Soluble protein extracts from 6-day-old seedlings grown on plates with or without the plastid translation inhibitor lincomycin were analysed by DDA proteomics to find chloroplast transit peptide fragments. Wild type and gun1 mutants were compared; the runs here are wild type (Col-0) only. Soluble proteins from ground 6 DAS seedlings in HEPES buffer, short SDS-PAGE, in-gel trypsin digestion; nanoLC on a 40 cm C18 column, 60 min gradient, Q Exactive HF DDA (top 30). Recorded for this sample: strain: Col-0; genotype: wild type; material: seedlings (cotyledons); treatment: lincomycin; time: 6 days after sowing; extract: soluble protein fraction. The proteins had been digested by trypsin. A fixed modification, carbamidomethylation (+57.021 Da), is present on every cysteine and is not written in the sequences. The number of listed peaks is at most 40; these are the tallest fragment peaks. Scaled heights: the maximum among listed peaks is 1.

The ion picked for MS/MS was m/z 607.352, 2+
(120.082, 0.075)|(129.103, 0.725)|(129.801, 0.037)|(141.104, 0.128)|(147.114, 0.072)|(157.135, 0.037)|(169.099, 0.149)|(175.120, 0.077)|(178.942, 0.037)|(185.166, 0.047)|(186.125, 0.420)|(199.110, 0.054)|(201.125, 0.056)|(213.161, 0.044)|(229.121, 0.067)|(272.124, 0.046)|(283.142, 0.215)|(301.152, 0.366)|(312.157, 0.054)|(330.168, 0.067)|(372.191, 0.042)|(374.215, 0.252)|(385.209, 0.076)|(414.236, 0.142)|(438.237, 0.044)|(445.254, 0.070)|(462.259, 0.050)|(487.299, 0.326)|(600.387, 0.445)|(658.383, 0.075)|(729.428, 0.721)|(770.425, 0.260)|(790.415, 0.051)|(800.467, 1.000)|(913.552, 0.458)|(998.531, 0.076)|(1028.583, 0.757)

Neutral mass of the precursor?
Result 1212.689 Da; calc: (m/z − 1.00728) × 2.

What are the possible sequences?
GKDLAELIAAGR (0.99)

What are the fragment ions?
| m/z | ion |
|---|---|
| 175.120 | y1 |
| 374.215 | y4 |
| 487.299 | y5 |
| 600.387 | y6 |
| 729.428 | y7 |
| 800.467 | y8 |
| 913.552 | y9 |
| 1028.583 | y10 |
| 186.125 | b2 |
| 301.152 | b3 |
| 414.236 | b4 |
| 169.099 | b2-17 |
| 283.142 | b3-18 |
| 201.125 | internal-DL-28 |
| 229.121 | internal-DL |

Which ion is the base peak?
m/z 800.467 is assigned as y8, that is, the last 8 residues (AELIAAGR), charge 1+.